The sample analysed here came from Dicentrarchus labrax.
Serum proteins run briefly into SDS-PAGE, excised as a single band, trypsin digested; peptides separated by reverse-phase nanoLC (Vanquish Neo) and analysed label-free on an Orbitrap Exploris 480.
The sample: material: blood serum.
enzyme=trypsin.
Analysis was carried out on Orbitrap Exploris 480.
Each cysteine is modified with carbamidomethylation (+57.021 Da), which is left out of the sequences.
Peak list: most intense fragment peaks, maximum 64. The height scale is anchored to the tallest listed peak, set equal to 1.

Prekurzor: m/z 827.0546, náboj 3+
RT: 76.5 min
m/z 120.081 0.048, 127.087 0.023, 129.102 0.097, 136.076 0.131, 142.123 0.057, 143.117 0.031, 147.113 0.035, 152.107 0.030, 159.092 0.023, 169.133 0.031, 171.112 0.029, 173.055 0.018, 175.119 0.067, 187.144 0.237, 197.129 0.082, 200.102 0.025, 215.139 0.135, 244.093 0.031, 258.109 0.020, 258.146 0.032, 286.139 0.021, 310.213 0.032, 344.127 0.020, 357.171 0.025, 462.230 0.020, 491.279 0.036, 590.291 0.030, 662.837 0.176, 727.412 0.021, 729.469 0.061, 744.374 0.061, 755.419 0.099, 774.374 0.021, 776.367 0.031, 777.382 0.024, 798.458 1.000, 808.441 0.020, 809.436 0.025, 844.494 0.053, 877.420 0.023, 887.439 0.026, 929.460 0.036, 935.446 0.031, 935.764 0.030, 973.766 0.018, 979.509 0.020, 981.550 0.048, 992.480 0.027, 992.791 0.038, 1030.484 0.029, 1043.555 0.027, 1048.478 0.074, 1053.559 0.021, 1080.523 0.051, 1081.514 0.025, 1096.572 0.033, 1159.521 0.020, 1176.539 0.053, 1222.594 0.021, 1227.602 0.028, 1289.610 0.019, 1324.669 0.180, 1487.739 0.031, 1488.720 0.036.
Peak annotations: y1 +R (175.119), y4 +ETG (462.230), y5 +Q (590.291), y6 +W (776.367), y7 +T (877.420), y9 +GN (1048.478), y10 +Q (1176.539), y11 +L (1289.610), b2 +GD (173.055), b3 +A (244.093), y10-NH3 (1159.521), immonium Y (136.076), immonium W (159.092)
Proposed peptide: GDAQAYVELNELQGNTWQETGR [0.99]
Mods: none
Theoretical neutral mass: 2478.1411 Da
Error: +0.3 ppm
Intensity explained: 14%
Backbone bonds with an ion: 10 of 21
Measured neutral mass: 2478.142 Da
Order taken from the database: G1-D2, Q4-E11, G14-N15, E19-G21